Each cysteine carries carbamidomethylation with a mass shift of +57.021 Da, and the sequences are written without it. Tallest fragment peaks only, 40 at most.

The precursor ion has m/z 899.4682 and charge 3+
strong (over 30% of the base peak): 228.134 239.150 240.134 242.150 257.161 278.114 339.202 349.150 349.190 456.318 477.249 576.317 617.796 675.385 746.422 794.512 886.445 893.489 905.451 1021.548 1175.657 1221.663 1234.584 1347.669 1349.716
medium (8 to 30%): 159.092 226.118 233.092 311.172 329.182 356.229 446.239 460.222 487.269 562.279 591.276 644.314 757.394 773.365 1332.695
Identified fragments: 349.19 -> y3, 477.25 -> y4, 576.32 -> y5, 675.39 -> y6, 746.42 -> y7, 893.49 -> y8, 1021.55 -> y9, 1221.66 -> y11, 1349.72 -> y12, 278.11 -> b2, 349.15 -> b3, 591.28 -> b5, 905.45 -> b7, 1234.58 -> b10, 617.80 -> b10^2, 1347.67 -> b11, 460.22 -> y4-NH3, 1332.70 -> y12-NH3, 773.37 -> b13-NH3^2, 228.13 -> internal-VQ, 242.15 -> internal-QI, 257.16 -> internal-QK, 311.17 -> internal-IQS-H2O, 329.18 -> internal-IQS, 356.23 -> internal-VQK, 446.24 -> internal-QFAV, 487.27 -> internal-VQKM, 159.09 -> imm(W)
Top hit: YNALEKWSNQIQSLQFAVVQKMA, 0.99
Mods: none; Chemical formula: C122H190N32O35S; Monoisotopic mass: 2695.3792 Da; Precursor error: +1.3 ppm; Intensity explained: 73%; Species: Drosophila melanogaster

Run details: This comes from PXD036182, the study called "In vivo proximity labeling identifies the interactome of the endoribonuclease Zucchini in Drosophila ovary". Origin (species): Drosophila melanogaster. Conditions of this sample: material: ovary; genotype: transgenic Zucchini-TurboID; treatment: bait: Zucchini-TurboID; extract: streptavidin-enriched biotinylated peptides. Proteolytic enzyme: trypsin. Spectra were recorded on Orbitrap Eclipse using HCD fragmentation.